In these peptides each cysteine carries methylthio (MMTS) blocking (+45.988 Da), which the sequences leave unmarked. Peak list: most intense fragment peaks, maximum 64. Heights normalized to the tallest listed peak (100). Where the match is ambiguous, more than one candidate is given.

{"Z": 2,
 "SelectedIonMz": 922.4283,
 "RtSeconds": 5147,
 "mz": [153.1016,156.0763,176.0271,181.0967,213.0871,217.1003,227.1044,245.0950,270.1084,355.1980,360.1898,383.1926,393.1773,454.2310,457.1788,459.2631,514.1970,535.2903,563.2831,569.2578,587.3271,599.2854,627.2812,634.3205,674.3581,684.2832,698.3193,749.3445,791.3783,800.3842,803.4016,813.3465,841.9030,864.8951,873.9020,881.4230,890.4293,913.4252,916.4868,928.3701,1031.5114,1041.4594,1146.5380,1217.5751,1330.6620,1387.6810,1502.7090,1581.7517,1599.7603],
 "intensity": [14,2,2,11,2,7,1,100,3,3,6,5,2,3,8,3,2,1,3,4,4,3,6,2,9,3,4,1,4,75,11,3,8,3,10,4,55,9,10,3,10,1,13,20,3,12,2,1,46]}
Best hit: PM(ox)PDGLADDIESGAVNAR
Probability correct: 95%
Other contenders: none
Matched intensity: 93%
Protein: Tr-type G domain-containing protein (HPBE_LOCUS10213, A0A183FR02)
Residues: 602-619
Observed mass: 1842.842 Da
Order not fixed by the main ion series: G13-A14, V15-R18
Fragment ions: 459.26 y4 | 587.33 y6 | 674.36 y7 | 803.40 y8 | 916.49 y9 | 1031.51 y10 | 1146.54 y11 | 1217.58 y12 | 1330.66 y13 | 1387.68 y14 | 1502.71 y15 | 1599.76 y16 | 800.38 y16++ | 873.90 y17++ | 245.10 b2 | 457.18 b4 | 514.20 b5 | 627.28 b6 | 698.32 b7 | 813.35 b8 | 928.37 b9 | 1041.46 b10 | 1581.75 y16-H2O | 791.38 y16-H2O++ | 841.90 y17-CH4SO++ | 864.90 y17-H2O++ | 181.10 b2-CH4SO | 393.18 b4-CH4SO | 563.28 b6-CH4SO | 634.32 b7-CH4SO | 749.34 b8-CH4SO | 217.10 a2 | 599.29 a6 | 890.43 precursor-CH4SO++ | 913.43 precursor-H2O++ | 213.09 int(PD) | 270.11 int(PDG) | 383.19 int(PDGL) | 454.23 int(PDGLA) | 569.26 int(PDGLAD)

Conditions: Material from Heligmosomoides polygyrus bakeri was analysed. Sample conditions: material: excretory-secretory products; time: L4 stage (6 days post infection). Peptides were produced with trypsin as the protease. Acquisition instrument: LTQ Orbitrap Elite.